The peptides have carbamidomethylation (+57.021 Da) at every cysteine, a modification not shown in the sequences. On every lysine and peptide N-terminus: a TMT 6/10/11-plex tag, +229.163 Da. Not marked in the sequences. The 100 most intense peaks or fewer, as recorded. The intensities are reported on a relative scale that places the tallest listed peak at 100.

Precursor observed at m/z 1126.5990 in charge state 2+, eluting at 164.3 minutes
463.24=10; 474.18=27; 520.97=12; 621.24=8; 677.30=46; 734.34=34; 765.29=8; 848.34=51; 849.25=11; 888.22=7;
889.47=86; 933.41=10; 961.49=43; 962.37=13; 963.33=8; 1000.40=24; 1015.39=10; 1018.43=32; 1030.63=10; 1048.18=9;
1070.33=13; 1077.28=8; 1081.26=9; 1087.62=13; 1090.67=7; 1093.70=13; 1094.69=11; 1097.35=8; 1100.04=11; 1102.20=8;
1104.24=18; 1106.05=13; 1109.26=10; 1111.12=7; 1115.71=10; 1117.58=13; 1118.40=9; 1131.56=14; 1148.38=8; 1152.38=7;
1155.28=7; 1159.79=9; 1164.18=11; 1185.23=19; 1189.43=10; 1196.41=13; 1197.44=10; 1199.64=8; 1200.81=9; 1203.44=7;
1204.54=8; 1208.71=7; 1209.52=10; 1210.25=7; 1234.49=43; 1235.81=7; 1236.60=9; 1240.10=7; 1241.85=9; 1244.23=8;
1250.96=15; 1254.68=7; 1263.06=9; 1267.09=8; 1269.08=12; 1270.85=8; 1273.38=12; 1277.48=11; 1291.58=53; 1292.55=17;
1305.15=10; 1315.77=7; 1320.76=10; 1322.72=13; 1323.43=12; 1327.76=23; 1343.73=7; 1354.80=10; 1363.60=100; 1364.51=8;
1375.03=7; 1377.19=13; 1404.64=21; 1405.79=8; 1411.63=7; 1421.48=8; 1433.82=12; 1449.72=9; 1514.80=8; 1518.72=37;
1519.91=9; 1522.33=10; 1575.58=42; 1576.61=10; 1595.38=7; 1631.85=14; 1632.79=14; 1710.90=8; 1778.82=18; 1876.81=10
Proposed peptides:
  EDFLNICIEPDTISK: almost certain, 99%
PTMs: only the fixed ones
Elemental formula: C94[13C]8H164N20[15N]2O32S
Calculated monoisotopic mass: 2251.1812 Da
Share of listed intensity explained: 53%
Backbone bonds with an ion: 11 of 14
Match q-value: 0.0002
Protein match: Acylglycerol kinase, mitochondrial (AGK, Q53H12)
Location: 328-342
Taxon: Homo sapiens
Order not shown by the fragments: E1-D2, P10-D11, T12-I13
Assignments: 1363.60 -> b9, 889.47 -> y6, 1291.58 -> y9, 848.34 -> b5, 677.30 -> y4, 961.49 -> b6, 1234.49 -> b8, 1575.58 -> b11, 1518.72 -> y11, 734.34 -> b4, 1018.43 -> y7, 474.18 -> b2, 1404.64 -> y10, 1778.82 -> y13, 1292.55 -> y9 M+1, 1631.85 -> y12, 1131.56 -> y8, 1632.79 -> y12 M+1, 962.37 -> b6 M+1, 1117.58 -> parent-H2O 2+, 849.25 -> b5 M+1, 1876.81 -> b14, 933.41 -> a6, 1576.61 -> b11 M+1, 463.24 -> y2, 1519.91 -> y11 M+1, 1405.79 -> y10 M+1, 1364.51 -> b9 M+1, 621.24 -> b3

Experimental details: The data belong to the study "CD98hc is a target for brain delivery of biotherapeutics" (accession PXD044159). The biological source of the sample is Homo sapiens. Proteins were cut into peptides with trypsin. MS instrument: Orbitrap Fusion | fragmentation: CID. MS2 resolution: low (0.5 m/z tolerance).